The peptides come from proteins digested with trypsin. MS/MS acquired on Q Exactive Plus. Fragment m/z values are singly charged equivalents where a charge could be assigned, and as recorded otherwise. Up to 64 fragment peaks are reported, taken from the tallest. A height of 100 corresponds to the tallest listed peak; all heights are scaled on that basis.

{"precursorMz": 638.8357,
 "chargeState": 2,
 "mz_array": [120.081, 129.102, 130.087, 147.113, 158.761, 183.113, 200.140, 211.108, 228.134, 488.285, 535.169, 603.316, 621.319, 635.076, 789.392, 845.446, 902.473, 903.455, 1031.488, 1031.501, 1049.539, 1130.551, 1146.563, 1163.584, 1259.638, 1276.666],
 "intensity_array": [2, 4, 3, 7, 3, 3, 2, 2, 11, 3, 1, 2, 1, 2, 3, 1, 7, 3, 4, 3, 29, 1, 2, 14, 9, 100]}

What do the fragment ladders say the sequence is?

Converting the precursor at m/z 638.8357 (2+) to neutral mass gives 1275.657 Da.

y series, C-terminal residue first, counted from water plus a proton (19.018):
y1 147.113: +128.095 = K
y(n) 488.285: +341.172 = a gap that this step does not resolve
y(n) 603.316: +115.031 = D
y(n) 845.446: +242.130 = a gap that fits E + L/I, or K + N (order open)
y(n) 902.473: +57.027 = G
y(n) 1049.539: +147.066 = F
y(n) 1163.584: +114.045 = N
What remains between the final y ion and the whole peptide (MH+)? 113.08 = L/I

b ladder (N-terminus first), start = proton (1.007):
b2 228.134: +227.127 = a gap that fits A + R, or L/I + N, or Q + V (order open)
b(n) 789.392: +561.258 = a gap that this step does not resolve
b(n) 1031.488: +242.096 = a gap that fits N + Q (order open)
b(n) 1130.551: +99.063 = V
MH+ less water exceeds the last b ion by 128.10, corresponding to K

Together the steps give LNFG(242.130 Da)D(242.096 Da)VK, with each open stretch written as its mass. I and L are not distinguished.

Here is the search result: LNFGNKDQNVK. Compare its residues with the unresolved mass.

The gap of 242.130 is NK, calculated 242.138.
The gap of 242.096 is QN, calculated 242.102.
Its calculated mass is 1275.657 Da, and the precursor gives 1275.657.

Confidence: 0.99
Fragment ions: 120.081 (Imm-F) | 129.102 (y1-H2O+) | 130.087 (y1-NH3+) | 147.113 (y1+) | 200.140 (a2+) | 211.108 (b2-NH3+) | 228.134 (b2+) | 488.285 (y4+) | 603.316 (y5+) | 789.392 (b7+) | 845.446 (y7+) | 902.473 (y8+) | 1031.488 (b9+) | 1049.539 (y9+) | 1130.551 (b10+) | 1146.563 (y10-NH3+) | 1163.584 (y10+) | 1276.666 (precursor+)